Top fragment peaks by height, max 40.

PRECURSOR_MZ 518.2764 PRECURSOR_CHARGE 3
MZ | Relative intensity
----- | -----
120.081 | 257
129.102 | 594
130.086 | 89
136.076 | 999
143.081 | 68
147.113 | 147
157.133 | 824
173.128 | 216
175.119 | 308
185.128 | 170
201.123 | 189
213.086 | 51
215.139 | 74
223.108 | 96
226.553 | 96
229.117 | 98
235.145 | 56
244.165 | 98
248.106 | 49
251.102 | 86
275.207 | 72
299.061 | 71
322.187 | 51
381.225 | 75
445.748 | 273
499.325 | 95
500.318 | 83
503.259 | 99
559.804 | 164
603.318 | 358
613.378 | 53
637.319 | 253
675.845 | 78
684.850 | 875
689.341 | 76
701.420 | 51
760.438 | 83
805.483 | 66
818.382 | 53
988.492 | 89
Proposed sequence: AIYSIDEMSVIRR
ID confidence: 0.99
Modifications: none
Precursor mass error: -0.3 ppm
Intensity explained: 67%
Cleavages seen: 7 of 12
From protein: Hydrogenase, Fe-only (Ferpe_0291, H9UA89)
Species: Fervidobacterium pennivorans
Neutral mass: 1551.807 Da
Residues whose order the peaks leave open: A1-I2, M8-R12
Matched peaks: 175.12 y1; 381.23 y6++; 445.75 y7++; 503.26 y8++; 559.80 y9++; 603.32 y10++; 684.85 y11++; 185.13 b2; 613.38 y5-NH3; 988.49 y8-NH3; 675.85 y11-H2O++; 157.13 a2; 173.13 int. SI-CO; 201.12 int. SI; 223.11 int. YS-CO; 229.12 int. ID; 251.10 int. YS; 136.08 imm. Y

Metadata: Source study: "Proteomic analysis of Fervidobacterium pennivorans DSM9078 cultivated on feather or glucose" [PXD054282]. Material from Fervidobacterium pennivorans DSM 9078 was analysed. Conditions of this sample: strain: DSM 9078; genome: CP003260. Protease: trypsin. These spectra were measured on Orbitrap Exploris 480.